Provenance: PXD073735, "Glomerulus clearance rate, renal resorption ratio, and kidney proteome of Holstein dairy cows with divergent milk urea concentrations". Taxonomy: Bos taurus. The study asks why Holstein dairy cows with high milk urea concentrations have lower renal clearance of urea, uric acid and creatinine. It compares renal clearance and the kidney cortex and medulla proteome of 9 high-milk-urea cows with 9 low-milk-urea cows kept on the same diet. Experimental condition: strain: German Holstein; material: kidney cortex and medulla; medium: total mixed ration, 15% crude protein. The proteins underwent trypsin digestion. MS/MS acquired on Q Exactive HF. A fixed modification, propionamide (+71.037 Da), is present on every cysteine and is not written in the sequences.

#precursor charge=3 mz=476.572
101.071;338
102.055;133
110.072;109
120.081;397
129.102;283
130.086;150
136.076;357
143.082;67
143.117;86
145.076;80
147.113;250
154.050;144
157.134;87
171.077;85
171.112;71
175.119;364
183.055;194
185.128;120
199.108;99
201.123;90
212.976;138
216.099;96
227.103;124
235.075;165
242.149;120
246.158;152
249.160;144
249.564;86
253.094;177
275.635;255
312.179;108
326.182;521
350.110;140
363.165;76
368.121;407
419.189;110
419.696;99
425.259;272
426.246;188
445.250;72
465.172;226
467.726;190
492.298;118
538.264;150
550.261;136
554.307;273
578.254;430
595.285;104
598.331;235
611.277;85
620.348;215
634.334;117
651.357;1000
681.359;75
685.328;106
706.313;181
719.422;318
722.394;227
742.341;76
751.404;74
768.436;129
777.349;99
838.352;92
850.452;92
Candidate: DHDPLQAPELHR, 99%
Chemical formula: C61H94N20O20
Intensity explained: 49%
Cleavages seen: 10 of 11
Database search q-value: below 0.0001
Protein: Heme oxygenase 1 (HMOX1, Q5E9F2)
Position in protein: 228-239
Neutral mass: 1426.694 Da
Explained peaks: 101.071 is imm(Q), 102.055 is imm(E), 110.072 is imm(H), 175.119 is y(1), 199.108 is internal PE-28, 227.103 is internal PE, 242.149 is internal LQ, 253.094 is b(2), 312.179 is y(2), 326.182 is y(5)^2, 350.110 is b(3)-18, 368.121 is b(3), 425.259 is y(3), 465.172 is b(4), 550.261 is b(10)-17^2, 554.307 is y(4), 578.254 is b(5), 634.334 is y(5)-17, 651.357 is y(5), 706.313 is b(6), 722.394 is y(6), 777.349 is b(7), 850.452 is y(7)